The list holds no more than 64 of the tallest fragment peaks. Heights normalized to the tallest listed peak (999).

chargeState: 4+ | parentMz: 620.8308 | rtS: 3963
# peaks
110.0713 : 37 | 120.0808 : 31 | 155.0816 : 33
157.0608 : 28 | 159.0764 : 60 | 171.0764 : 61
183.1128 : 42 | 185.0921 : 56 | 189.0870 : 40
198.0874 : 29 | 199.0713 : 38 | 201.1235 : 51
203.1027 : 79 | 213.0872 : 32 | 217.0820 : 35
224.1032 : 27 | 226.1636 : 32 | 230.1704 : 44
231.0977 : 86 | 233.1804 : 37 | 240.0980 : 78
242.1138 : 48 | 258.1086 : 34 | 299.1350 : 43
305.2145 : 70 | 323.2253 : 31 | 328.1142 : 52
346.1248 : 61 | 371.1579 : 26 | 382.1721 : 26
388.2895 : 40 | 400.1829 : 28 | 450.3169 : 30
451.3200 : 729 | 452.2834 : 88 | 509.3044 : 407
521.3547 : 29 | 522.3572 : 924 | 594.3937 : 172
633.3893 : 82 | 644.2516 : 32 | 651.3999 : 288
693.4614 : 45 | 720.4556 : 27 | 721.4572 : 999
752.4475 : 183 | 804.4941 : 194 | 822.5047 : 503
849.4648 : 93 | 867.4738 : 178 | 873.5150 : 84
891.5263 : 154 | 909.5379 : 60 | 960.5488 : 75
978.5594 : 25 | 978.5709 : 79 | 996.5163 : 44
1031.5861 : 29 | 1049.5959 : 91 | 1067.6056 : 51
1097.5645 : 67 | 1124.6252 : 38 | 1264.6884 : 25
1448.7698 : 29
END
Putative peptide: (+304.21)-FGIVTSSAGTGTTEDTEAK(+304.21)
Certainty: 99%
Runners-up: none found
Modified residues: a TMTpro tag on the N-terminus and a TMTpro tag on K19; Molecular formula: C94[13C]14H176N22[15N]4O39; Mass error: +0.1 ppm; Explained intensity: 86%; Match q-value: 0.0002; Protein: SAP domain-containing ribonucleoprotein (Sarnp, Q498U4); Taxon: Rattus norvegicus; Stretches of unproven order: I3-V4, S7-A8, T10-T12
Explained peaks: 451.3200 y1+, 226.1636 y1++, 522.3572 y2+, 651.3999 y3+, 752.4475 y4+, 867.4738 y5+, 996.5163 y6+, 1097.5645 y7+, 452.2834 b1+, 509.3044 b2+, 721.4572 b4+, 822.5047 b5+, 909.5379 b6+, 1067.6056 b8+, 1124.6252 b9+, 633.3893 y3-H2O+, 849.4648 y5-H2O+, 804.4941 b5-H2O+, 891.5263 b6-H2O+, 978.5594 b7-H2O+, 1049.5959 b8-H2O+, 1264.6884 b11-H2O+, 594.3937 a3+, 693.4614 a4+, 159.0764 internal SA, 171.0764 internal TS-H2O, 183.1128 internal VT-H2O, 185.0921 internal TT-H2O, 189.0870 internal TS, 199.0713 internal DT-H2O, 201.1235 internal VT, 203.1027 internal TT, 213.0872 internal TE-H2O, 217.0820 internal DT, 231.0977 internal TE, 328.1142 internal TED-H2O, 346.1248 internal TED, 120.0808 immonium F, 305.2145 whole tag

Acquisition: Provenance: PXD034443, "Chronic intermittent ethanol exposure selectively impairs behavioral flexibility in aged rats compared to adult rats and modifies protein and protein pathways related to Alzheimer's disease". Sample organism: Rattus norvegicus. Conditions of this sample: material: hippocampus; time: aged (70 weeks old at start); tmt mix: ethanol gavage and water gavage rats; fraction: 4. Proteins were cut into peptides with trypsin. The experiment used Q Exactive HF as its mass spectrometer.